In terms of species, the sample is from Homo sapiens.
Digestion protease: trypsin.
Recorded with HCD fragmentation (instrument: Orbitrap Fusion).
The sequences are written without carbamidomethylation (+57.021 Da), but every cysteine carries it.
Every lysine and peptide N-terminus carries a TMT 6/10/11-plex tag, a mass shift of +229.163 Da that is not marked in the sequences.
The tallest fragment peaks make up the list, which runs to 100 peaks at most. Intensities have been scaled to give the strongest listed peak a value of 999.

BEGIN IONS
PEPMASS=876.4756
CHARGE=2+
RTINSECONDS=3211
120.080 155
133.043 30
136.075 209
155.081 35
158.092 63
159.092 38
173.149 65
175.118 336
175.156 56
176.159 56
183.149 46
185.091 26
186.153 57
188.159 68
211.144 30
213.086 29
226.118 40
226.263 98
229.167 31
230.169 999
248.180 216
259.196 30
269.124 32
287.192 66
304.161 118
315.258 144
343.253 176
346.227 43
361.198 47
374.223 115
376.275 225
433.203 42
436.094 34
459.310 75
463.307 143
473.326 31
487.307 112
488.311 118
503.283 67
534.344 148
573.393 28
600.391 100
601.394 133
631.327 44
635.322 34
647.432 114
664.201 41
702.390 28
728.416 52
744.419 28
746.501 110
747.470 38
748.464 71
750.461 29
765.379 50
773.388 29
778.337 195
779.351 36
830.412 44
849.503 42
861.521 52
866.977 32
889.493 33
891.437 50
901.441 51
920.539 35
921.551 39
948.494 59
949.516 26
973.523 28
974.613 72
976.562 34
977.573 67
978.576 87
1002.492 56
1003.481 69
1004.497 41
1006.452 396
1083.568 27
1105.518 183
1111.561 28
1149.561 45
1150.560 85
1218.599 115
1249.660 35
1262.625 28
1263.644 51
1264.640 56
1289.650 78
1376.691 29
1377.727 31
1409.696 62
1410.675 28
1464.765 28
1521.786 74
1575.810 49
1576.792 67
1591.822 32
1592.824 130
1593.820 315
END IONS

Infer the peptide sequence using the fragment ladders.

The precursor ion (m/z 876.4756, charge 2+) has a neutral mass of 1750.937 Da.

y-ion series, C-terminus onward, starting at 19.018 (water plus a proton):
y1 376.275: +357.257 = K(+229.16)
y2 463.307: +87.032 = S
y3 534.344: +71.037 = A
y4 647.432: +113.088 = L/I
y5 746.501: +99.069 = V
y6 861.521: +115.020 = D
y7 974.613: +113.092 = L/I
y9 1249.660: +275.047 = perhaps C(+57.02) + D (order unknown)
y10 1409.696: +160.036 = C(+57.02)
From the last y ion to the whole peptide (MH+): 342.25 = L/I with the terminal +229.16

b ladder (N-terminus first), start = proton (1.007):
b1 343.253: +342.246 = L/I with the terminal +229.16
b2 503.283: +160.030 = C(+57.02)
b4 778.337: +275.054 = perhaps C(+57.02) + D (order unknown)
b5 891.437: +113.100 = L/I
b6 1006.452: +115.015 = D
b7 1105.518: +99.066 = V
b8 1218.599: +113.081 = L/I
b9 1289.650: +71.051 = A
b10 1376.691: +87.041 = S
The whole peptide (MH+ - H2O) lies 357.24 above the last b ion, matching K(+229.16)

What the steps support is LC(275.054 Da)LDVLASK; they leave the rest open. L stands for leucine or isoleucine, which have the same mass.

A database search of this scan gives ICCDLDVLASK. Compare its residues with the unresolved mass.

275.054 = C[Carbamidomethyl]D (calculated 275.058)
The peptide's calculated mass is 1750.936 Da.

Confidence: very high, 99%
Assigned peaks:
m/z 133.043: imm. C(cam)
m/z 230.169: tag ion
m/z 315.258: a1
m/z 343.253: b1
m/z 376.275: y1
m/z 436.094: internal CCD
m/z 463.307: y2
m/z 503.283: b2
m/z 534.344: y3
m/z 635.322: a3
m/z 647.432: y4
m/z 746.501: y5
m/z 778.337: b4
m/z 861.521: y6
m/z 891.437: b5
m/z 974.613: y7
m/z 1006.452: b6
m/z 1105.518: b7
m/z 1218.599: b8
m/z 1249.660: y9
m/z 1289.650: b9
m/z 1376.691: b10
m/z 1409.696: y10